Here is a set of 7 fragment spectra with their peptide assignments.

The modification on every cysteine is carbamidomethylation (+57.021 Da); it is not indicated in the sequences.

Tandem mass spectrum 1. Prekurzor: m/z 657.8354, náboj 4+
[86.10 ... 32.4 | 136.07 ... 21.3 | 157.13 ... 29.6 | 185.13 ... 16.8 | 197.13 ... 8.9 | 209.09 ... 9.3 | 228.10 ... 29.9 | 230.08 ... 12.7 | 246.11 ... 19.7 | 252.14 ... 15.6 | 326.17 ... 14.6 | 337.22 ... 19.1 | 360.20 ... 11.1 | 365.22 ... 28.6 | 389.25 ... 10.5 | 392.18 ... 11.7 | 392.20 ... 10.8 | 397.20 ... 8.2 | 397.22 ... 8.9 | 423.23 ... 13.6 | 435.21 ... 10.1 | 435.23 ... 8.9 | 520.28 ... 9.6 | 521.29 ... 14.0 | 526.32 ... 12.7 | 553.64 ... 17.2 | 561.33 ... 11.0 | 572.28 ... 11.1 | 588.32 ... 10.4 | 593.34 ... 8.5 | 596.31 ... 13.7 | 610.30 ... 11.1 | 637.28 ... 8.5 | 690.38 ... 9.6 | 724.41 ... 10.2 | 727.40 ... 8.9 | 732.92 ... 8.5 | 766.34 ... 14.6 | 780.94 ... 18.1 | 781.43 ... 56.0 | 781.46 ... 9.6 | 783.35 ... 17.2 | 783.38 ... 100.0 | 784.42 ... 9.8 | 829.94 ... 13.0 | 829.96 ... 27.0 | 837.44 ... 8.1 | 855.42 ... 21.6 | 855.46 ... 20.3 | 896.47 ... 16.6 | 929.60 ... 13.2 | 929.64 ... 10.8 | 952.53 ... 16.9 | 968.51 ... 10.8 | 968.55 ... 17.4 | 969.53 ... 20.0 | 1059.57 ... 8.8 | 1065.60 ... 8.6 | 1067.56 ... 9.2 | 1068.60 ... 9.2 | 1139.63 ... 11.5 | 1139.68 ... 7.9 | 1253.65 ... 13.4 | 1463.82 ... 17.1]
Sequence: SSAVPPGLPVYLDLCYIPNHSNSK
Chance of being right: 0.90
Peak assignments: 86.10 Imm-L/I | 136.07 Imm-Y | 228.10 b3-H2O+ | 246.11 b3+ | 252.14 internal PPG | 360.20 internal PVY | 392.20 y7++ | 435.21 y4+ | 572.28 y5+ | 596.31 b7+ | 637.28 internal PNHSNS | 766.34 y7-NH3+ | 783.38 y7+ | 896.47 y8+ | 1068.60 b11+

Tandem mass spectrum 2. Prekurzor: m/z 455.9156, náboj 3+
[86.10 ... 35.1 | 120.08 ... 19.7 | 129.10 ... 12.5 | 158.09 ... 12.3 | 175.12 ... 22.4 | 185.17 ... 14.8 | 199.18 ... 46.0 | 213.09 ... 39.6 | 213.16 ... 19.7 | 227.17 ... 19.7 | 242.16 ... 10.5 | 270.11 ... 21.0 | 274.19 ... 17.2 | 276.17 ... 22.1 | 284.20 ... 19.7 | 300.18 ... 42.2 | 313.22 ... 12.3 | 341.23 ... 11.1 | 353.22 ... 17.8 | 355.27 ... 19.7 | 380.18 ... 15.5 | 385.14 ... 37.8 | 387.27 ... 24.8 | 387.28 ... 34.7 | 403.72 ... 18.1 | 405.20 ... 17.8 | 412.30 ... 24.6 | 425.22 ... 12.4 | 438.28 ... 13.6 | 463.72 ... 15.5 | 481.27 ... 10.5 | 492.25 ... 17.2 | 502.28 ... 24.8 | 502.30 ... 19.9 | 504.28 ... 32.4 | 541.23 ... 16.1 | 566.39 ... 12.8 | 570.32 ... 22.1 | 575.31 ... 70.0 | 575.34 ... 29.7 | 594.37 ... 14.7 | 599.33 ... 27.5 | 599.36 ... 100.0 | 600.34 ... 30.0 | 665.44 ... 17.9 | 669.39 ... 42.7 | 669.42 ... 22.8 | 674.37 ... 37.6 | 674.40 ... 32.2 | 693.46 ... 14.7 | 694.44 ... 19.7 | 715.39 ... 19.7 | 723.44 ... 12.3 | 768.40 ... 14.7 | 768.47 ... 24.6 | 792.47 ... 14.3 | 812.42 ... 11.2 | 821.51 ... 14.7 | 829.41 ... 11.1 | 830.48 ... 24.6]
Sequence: ILGVGPDDPDLVR
Chance of being right: 0.99
Peak assignments: 86.10 Imm-L/I | 158.09 y1-NH3+ | 175.12 y1+ | 199.18 a2+ | 227.17 b2+ | 270.11 internal GPD | 274.19 y2+ | 284.20 b3+ | 300.18 y5++ | 387.27 y3+ | 463.72 y8++ | 492.25 y9++ | 502.30 y4+ | 599.36 y5+ | 829.41 y7+

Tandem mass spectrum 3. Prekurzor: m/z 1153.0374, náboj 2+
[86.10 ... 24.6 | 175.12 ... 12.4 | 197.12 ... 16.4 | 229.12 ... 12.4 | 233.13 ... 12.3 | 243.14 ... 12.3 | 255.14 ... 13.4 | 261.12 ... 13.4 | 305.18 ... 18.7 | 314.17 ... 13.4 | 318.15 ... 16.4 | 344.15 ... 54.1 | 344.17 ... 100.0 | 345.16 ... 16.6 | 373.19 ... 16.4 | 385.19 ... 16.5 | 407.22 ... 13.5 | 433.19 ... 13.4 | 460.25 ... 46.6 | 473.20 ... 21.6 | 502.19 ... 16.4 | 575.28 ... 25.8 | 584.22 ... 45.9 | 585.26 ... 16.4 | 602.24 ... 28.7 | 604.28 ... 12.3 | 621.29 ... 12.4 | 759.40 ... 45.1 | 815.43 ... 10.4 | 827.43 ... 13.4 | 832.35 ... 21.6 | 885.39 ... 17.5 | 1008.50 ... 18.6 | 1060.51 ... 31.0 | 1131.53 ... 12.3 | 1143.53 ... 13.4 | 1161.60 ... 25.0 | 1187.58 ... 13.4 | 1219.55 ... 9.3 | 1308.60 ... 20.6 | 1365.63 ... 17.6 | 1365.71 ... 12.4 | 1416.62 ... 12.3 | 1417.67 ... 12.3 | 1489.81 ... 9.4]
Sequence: (pyro)-QEPYTLPQGFTWDALDLGDR
Chance of being right: 0.90
Peak assignments: 86.10 Imm-L/I | 175.12 y1+ | 460.25 y4+ | 575.28 y5+ | 602.24 b5+ | 759.40 y7+ | 1060.51 y9+ | 1143.53 y10-H2O+ | 1308.60 y11+ | 1365.63 y12+

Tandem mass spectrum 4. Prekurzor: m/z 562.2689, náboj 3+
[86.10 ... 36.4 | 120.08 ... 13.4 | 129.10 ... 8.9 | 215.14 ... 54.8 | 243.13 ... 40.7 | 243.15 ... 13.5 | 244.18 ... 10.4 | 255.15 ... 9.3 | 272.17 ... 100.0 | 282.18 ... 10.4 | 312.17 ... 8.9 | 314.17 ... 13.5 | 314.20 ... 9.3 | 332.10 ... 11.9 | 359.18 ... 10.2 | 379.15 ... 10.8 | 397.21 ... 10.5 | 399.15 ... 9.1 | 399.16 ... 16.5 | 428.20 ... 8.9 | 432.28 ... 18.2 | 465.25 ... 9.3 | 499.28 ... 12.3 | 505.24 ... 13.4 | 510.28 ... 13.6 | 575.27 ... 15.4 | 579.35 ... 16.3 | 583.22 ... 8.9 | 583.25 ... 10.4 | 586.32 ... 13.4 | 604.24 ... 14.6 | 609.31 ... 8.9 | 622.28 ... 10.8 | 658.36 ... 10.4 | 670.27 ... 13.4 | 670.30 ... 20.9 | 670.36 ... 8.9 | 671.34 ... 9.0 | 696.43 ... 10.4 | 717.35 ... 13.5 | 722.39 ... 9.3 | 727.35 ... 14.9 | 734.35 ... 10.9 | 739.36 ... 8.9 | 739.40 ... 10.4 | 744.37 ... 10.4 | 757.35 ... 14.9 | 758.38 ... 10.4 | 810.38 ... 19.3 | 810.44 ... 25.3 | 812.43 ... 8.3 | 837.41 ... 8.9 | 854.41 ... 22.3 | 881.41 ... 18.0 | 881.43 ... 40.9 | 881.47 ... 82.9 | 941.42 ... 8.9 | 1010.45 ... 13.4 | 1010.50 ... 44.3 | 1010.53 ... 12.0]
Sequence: GNCVSLLSPSPEGDPR
Chance of being right: 0.90
Peak assignments: 86.10 Imm-L/I | 255.15 y2-NH3+ | 272.17 y2+ | 332.10 b3+ | 399.15 internal PEGD | 670.30 y6+ | 727.35 b7-NH3+ | 744.37 b7+ | 757.35 y7+ | 854.41 y8+ | 941.42 y9+

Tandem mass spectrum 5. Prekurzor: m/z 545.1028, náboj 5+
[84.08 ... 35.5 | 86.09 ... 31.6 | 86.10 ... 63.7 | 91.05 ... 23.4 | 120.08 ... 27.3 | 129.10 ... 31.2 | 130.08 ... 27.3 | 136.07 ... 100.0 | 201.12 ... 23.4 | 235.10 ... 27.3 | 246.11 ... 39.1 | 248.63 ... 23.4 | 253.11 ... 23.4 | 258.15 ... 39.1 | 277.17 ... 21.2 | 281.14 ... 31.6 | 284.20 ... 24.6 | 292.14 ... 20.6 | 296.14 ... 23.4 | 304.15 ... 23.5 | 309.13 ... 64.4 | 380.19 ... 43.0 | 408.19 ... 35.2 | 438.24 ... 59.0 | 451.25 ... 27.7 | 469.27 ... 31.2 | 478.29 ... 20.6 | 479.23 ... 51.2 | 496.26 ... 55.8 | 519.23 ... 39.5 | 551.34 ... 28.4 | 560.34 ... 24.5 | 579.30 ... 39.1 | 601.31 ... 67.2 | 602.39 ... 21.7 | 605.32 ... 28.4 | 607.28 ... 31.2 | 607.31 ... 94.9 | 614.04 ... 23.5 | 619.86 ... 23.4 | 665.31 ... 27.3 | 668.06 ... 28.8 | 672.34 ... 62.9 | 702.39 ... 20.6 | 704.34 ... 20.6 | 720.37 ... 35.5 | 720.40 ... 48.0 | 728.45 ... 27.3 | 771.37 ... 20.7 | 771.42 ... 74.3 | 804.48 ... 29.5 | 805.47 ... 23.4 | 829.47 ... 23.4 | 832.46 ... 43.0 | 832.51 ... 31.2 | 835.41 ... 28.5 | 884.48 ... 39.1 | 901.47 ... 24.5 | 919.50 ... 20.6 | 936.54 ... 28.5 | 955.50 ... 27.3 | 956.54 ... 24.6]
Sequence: GGGHVAQIYAIRQSISKALVAYYQK
Chance of being right: 0.90
Peak assignments: 86.10 Imm-L/I | 136.07 Imm-Y | 258.15 y2-NH3+ | 281.14 a4+ | 304.15 b7++ | 309.13 b4+ | 438.24 y3+ | 451.25 b13+++ | 479.23 b6+ | 579.30 a7+ | 601.31 y4+ | 607.31 b7+ | 668.06 y17+++ | 672.34 y5+ | 720.37 b8+ | 771.42 y6+ | 884.48 y7+ | 919.50 b18++

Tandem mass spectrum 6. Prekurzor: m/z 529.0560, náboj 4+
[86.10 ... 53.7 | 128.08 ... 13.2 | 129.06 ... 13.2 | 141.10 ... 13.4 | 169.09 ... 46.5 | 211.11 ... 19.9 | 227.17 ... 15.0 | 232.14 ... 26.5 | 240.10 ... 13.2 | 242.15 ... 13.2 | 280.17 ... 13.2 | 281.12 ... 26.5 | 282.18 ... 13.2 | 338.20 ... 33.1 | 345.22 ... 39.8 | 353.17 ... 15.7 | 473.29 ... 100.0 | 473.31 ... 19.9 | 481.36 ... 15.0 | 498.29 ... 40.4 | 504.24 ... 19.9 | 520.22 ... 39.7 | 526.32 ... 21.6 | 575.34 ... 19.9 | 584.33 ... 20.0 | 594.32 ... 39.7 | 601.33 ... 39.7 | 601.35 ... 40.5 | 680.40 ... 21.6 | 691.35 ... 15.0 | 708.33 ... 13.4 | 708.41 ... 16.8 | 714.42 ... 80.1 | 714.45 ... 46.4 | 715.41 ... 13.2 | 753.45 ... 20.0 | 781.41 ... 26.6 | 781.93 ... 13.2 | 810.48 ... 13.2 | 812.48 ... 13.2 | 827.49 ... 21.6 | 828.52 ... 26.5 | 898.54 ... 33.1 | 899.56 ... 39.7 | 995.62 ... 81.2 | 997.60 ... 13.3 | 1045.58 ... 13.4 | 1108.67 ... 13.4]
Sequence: (pyro)-QIIQQNPSLLPALLQQIGR
Chance of being right: 0.99
Peak assignments: 86.10 Imm-L/I | 141.10 internal PA-CO | 169.09 internal PA | 227.17 internal II | 232.14 y2+ | 338.20 b3+ | 345.22 y3+ | 473.29 y4+ | 498.29 y9++ | 594.32 b5+ | 601.35 y5+ | 691.35 b6-NH3+ | 714.42 y6+ | 810.48 y7-NH3+ | 827.49 y7+ | 898.54 y8+ | 995.62 y9+ | 1108.67 y10+

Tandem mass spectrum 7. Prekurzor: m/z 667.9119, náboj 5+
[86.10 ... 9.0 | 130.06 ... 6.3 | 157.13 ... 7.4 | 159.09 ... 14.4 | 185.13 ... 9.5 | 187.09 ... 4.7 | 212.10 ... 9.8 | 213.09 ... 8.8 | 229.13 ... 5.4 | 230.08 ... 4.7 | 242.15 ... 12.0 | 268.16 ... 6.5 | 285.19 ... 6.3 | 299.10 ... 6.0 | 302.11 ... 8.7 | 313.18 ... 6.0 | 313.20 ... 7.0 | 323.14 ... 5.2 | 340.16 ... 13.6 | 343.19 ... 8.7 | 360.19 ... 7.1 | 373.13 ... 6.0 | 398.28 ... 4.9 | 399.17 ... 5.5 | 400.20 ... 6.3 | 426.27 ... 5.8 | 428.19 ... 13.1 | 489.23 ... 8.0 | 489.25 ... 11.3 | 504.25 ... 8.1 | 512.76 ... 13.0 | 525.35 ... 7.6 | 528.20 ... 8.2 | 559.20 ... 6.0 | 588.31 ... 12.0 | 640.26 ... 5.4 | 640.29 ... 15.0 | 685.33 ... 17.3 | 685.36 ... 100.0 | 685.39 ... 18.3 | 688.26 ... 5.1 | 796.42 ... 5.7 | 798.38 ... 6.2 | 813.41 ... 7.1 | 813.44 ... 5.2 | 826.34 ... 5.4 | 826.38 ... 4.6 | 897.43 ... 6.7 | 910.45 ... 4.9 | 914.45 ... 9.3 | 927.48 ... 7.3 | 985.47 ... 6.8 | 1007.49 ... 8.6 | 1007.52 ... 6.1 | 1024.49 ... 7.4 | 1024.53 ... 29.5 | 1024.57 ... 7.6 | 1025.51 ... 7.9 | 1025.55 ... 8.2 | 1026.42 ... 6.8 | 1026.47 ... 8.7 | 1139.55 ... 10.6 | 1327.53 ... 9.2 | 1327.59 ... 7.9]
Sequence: ALGALVDNCAPGLCPDWEAWDPNQPVENAR
Chance of being right: 0.90
Peak assignments: 86.10 Imm-L/I | 157.13 a2+ | 185.13 b2+ | 212.10 internal PN | 213.09 internal PD | 229.13 y2-NH3+ | 230.08 internal DN | 242.15 b3+ | 268.16 internal PGL | 302.11 internal DW | 340.16 internal PNQ | 343.19 y6++ | 360.19 y3+ | 398.28 a5+ | 399.17 internal PDW | 426.27 b5+ | 428.19 internal PGLC | 489.25 y4+ | 504.25 y9-NH3++ | 512.76 y9++ | 528.20 internal PDWE | 559.20 internal CPDW | 588.31 y5+ | 685.36 y6+ | 813.41 y7+ | 897.43 b9-NH3+ | 910.45 y8-NH3+ | 914.45 b9+ | 927.48 y8+ | 985.47 b10+ | 1007.49 y9-NH3+ | 1024.53 y9+ | 1139.55 b12+

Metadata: The sample under study is from Homo sapiens. Deep one-shot shotgun proteome profiling of an adult human dermal fibroblast cell line using a two-meter monolithic silica C18 capillary column without prefractionation. Triplicate measurements were merged to build a customised protein database for a project on iPS cells. Digestion: trypsin. The peptides were measured on TripleTOF 5600.